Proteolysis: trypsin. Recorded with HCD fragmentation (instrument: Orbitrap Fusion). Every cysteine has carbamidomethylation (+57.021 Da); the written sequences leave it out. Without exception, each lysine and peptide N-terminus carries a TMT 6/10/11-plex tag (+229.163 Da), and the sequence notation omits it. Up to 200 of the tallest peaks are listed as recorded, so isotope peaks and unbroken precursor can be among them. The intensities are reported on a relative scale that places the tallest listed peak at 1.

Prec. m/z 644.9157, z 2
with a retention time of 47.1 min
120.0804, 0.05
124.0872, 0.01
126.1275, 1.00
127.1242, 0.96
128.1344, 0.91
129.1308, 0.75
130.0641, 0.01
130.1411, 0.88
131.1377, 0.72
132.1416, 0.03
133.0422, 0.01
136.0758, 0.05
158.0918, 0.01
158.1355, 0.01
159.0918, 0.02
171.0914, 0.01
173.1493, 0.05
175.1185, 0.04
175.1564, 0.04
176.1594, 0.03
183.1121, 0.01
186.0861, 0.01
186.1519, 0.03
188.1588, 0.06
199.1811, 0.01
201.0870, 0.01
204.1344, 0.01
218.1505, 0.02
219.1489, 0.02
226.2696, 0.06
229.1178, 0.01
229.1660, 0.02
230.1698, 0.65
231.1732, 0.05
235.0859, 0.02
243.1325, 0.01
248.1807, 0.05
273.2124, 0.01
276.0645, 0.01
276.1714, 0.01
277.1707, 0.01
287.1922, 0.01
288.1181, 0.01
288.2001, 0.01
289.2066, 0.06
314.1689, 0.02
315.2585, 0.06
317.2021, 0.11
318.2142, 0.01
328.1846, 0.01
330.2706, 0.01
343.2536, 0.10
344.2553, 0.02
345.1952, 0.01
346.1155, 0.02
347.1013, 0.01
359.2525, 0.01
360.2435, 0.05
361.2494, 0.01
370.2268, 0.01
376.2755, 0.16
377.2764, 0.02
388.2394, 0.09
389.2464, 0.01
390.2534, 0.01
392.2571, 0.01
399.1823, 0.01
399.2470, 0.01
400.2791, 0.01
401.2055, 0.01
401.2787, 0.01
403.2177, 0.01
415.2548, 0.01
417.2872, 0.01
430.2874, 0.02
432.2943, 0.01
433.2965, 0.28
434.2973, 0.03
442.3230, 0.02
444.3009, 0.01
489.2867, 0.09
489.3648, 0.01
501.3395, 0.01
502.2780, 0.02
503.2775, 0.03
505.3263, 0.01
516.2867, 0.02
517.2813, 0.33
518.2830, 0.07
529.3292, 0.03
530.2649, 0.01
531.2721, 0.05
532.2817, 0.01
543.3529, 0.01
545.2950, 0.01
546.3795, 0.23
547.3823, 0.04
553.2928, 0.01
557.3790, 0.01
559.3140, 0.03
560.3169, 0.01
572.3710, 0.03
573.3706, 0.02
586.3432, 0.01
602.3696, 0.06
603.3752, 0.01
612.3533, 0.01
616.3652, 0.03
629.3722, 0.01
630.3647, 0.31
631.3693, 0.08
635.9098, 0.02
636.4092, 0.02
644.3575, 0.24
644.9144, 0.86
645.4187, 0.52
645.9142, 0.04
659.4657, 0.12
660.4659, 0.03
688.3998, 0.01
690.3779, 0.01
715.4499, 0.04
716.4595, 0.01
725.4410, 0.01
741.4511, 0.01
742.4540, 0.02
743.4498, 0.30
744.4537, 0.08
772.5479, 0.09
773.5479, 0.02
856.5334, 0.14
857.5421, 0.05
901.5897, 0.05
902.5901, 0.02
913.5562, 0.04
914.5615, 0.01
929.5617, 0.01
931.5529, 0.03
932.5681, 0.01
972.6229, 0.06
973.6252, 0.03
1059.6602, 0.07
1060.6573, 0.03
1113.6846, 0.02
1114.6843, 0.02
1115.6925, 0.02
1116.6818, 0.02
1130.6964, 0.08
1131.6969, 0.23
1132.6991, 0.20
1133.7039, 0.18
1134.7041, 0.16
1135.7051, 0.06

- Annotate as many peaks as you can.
  y1 +K: 376.2755
y2 +G: 433.2965
y3 +L: 546.3795
y4 +L: 659.4657
y5 +L: 772.5479
y6 +E: 901.5897
y7 +A: 972.6229
b1 +S: 317.2021
b2 +A: 388.2394
b3 +E: 517.2813
b4 +L: 630.3647
b5 +L: 743.4498
b6 +L: 856.5334
b7 +G: 913.5562
y1-17: 359.2525
b2-18: 370.2268
b4-18: 612.3533
b5-18: 725.4410
a1: 289.2066
a2: 360.2435
a3: 489.2867
a4: 602.3696
a5: 715.4499
p-18(2+): 635.9098
p(2+): 644.9144
internal AE: 201.0870
internal EL: 243.1325
internal AEL: 314.1689
tag ion: 230.1698
reporter: 126.1275
reporter: 127.1242
reporter: 128.1344
reporter: 129.1308
reporter: 130.1411
reporter: 131.1377
reporter 13C: 132.1416
tag ion 13C: 231.1732
a2 13C: 361.2494
y1 13C: 377.2764
b2 13C: 389.2464
y2 13C: 434.2973
b3 13C: 518.2830
y3 13C: 547.3823
a4 13C: 603.3752
b4 13C: 631.3693
p-18(2+) 13C: 636.4092
p(2+) 13C: 645.4187
p(2+) 13C2: 645.9142
y4 13C: 660.4659
a5 13C: 716.4595
b5 13C: 744.4537
y5 13C: 773.5479
b6 13C: 857.5421
y6 13C: 902.5901
b7 13C: 914.5615
y7 13C: 973.6252

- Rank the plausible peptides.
  SAELLLGK, 99%

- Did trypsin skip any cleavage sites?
  No site was missed.

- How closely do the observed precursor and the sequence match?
  A theoretical m/z of 644.9157 puts the error at 0.0 ppm.

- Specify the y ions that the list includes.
  y1, y2, y3, y4, y5, y6 and y7.